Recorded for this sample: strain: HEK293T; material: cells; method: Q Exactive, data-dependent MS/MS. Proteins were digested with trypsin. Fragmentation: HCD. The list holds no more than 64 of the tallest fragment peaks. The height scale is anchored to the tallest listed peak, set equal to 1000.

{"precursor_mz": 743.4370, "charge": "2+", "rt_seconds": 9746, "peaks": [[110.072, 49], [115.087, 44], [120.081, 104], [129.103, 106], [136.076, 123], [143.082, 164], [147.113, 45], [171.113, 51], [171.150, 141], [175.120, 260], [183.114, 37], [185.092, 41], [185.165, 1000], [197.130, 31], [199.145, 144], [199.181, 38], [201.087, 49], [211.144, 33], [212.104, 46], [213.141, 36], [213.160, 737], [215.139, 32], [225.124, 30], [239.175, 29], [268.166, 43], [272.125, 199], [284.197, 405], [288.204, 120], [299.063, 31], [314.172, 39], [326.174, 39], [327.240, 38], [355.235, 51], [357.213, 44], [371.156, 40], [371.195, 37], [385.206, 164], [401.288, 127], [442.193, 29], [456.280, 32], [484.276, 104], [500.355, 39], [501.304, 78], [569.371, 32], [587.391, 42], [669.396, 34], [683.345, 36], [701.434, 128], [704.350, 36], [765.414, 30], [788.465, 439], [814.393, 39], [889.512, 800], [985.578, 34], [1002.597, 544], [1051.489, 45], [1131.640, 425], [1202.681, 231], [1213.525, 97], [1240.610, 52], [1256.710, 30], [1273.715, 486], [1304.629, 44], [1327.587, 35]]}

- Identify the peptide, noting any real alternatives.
  LVAAELTSNSVLIR (99%)

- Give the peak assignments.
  {"115.087": "int(AA-CO)", "143.082": "int(AA)", "171.113": "int(VA)", "175.120": "y1", "185.165": "a2", "197.130": "int(LT-H2O)", "201.087": "int(AE)", "213.160": "b2", "215.139": "int(LT)", "272.125": "int(AAE)", "284.197": "b3", "288.204": "y2", "314.172": "int(AEL)", "327.240": "a4", "355.235": "b4", "371.195": "int(VAAE)", "401.288": "y3", "456.280": "a5", "484.276": "b5", "500.355": "y4", "587.391": "y5", "701.434": "y6", "788.465": "y7", "889.512": "y8", "985.578": "y9-NH3", "1002.597": "y9", "1131.640": "y10", "1202.681": "y11", "1273.715": "y12"}

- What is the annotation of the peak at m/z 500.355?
  The ion observed at m/z 500.355 is y4. It represents the last 4 residues (VLIR), charge 1+.

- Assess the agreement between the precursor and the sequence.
  Using the theoretical m/z of 743.4354, one obtains an error of +2.2 ppm.

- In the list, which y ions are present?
  y1, y2, y3, y4, y5, y6, y7, y8, y9, y10, y11 and y12.

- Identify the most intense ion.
  Identity of m/z 185.165: a2 - the first 2 residues (LV), charge 1+, minus CO.